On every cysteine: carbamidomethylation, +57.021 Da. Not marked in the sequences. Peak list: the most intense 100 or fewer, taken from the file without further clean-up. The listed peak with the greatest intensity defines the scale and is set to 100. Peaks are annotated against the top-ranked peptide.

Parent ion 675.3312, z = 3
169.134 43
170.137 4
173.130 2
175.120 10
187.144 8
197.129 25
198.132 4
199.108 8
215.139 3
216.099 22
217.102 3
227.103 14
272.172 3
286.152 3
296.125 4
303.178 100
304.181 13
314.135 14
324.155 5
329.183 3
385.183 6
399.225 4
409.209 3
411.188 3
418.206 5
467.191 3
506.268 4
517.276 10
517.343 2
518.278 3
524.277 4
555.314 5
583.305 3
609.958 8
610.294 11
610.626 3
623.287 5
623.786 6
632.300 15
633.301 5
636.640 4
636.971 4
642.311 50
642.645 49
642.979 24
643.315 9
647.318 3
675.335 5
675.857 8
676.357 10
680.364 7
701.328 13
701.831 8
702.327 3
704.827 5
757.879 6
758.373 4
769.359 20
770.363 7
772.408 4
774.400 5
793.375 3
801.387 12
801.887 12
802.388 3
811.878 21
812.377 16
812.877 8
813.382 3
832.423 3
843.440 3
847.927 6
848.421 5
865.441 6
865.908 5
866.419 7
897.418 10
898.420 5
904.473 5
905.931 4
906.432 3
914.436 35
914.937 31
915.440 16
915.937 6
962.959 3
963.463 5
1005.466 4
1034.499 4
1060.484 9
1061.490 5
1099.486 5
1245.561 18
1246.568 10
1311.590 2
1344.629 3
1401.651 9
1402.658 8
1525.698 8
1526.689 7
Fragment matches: y1 +R at 175.12, y2 +Q at 303.18, y3 +D at 418.21, y4 +V at 517.28, y5 +D at 632.30, y6 +H at 769.36, y6^2 at 385.18, y7 +Q at 897.42, y8 +Y at 1060.48, y10 +GQ at 1245.56, y10^2 at 623.29, y11 +V at 1344.63, y12 +G at 1401.65, y12^2 at 701.33, y13^2 +I at 757.88, y14^2 +S at 801.39, y15^2 +E at 865.91, y16^2 +P at 914.44, y16^3 at 609.96, y17^2 +P at 962.96, y17^3 at 642.31, b2 +VP at 197.13, b7 at 680.36, y2-NH3 at 286.15, y16-NH3^2 at 905.93, a2 at 169.13, precursor^3 at 675.34, internal-PE-CO at 199.11, internal-PE at 227.10, internal-PES-H2O at 296.13, internal-PES at 314.14, internal-PPE at 324.16, internal-PPES at 411.19, internal-HDVD at 467.19, internal-PESIGV at 583.31, a2 M+1 at 170.14, b2 M+1 at 198.13, y2 M+1 at 304.18, y4 M+1 at 518.28, y16^3 M+1 at 610.29, y16^3 M+2 at 610.63, y10^2 M+1 at 623.79, y5 M+1 at 633.30, y17^3 M+1 at 642.65, y17^3 M+2 at 642.98, y17^3 M+3 at 643.32, y12^2 M+1 at 701.83, y12^2 M+2 at 702.33, y6 M+1 at 770.36, y14^2 M+1 at 801.89, y14^2 M+2 at 802.39, y7 M+1 at 898.42, y16-NH3^2 M+1 at 906.43, y16^2 M+1 at 914.94, y16^2 M+2 at 915.44, y16^2 M+3 at 915.94, y17^2 M+1 at 963.46, y8 M+1 at 1061.49, y10 M+1 at 1246.57, y12 M+1 at 1402.66
Suggested sequence: VPPESIGVGQYQHDVDQR [99%]
Modified residues: none | Chemical formula: C87H134N26O30 | Calculated mass: 2022.9759 Da | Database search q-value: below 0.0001 | Neutral mass: 2022.972 Da | Order taken from the database: G9-Q10

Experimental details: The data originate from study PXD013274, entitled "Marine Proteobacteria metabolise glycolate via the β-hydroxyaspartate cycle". Organism of origin: Paracoccus denitrificans PD1222. Digestion of the proteins employed trypsin. The measurements were made on Q Exactive.